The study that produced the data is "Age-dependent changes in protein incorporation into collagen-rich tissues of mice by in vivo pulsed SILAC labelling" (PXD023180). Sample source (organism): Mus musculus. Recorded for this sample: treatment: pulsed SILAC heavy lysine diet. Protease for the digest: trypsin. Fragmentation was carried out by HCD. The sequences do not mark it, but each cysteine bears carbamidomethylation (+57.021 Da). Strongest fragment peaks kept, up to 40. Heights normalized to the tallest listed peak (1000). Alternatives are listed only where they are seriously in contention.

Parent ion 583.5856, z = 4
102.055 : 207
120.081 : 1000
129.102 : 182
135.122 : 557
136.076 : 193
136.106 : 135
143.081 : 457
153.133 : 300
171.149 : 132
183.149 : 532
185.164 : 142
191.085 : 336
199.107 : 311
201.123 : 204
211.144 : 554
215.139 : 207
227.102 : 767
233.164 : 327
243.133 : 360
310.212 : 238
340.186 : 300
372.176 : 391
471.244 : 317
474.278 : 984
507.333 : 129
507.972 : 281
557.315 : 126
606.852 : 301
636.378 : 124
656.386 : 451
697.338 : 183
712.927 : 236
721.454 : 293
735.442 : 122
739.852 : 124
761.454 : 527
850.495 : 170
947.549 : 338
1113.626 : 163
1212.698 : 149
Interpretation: IEEVPELPLVVEDK[Label:13C(6)]VEGYK[Label:13C(6)]K[Label:13C(6)]
Certainty: high, 99%
Also possible: none close
Theoretical neutral mass: 2330.3119 Da
Bonds covered: 13 of 19
Taxon: Mus musculus
Residues whose order the peaks leave open: I1-E2, P5-E6, E12-K14, G17-K19
Marked peaks: 102.06 [immonium E]; 135.12 [y1-H2O]; 136.08 [immonium Y]; 136.11 [y1-NH3]; 153.13 [y1]; 215.14 [a2]; 243.13 [b2]; 310.21 [internal PLV]; 340.19 [internal PEL]; 372.18 [b3]; 471.24 [b4]; 507.33 [y4]; 507.97 [y13 3+]; 557.32 [y9 2+]; 606.85 [y10 2+]; 636.38 [y5]; 656.39 [y11 2+]; 697.34 [b6]; 712.93 [y12 2+]; 735.44 [y6]; 761.45 [y13 2+]; 1113.63 [y9]; 1212.70 [y10]